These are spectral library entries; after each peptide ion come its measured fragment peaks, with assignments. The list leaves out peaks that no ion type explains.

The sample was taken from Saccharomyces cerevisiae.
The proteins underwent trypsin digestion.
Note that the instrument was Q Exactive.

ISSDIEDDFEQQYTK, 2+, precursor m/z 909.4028
136.0752,20 "immonium Y"
147.1119,31 "y1"
201.1222,35 "b2"
248.1627,16 "y2"
290.0986,30 "int SSD"
358.1628,16 "int DIE"
403.1812,81 "b4"
667.3398,18 "y5"
943.4525,24 "y7"
1058.4650,49 "y8"
1173.4956,65 "y9"
1302.5529,100 "y10"
ID confidence: 0.90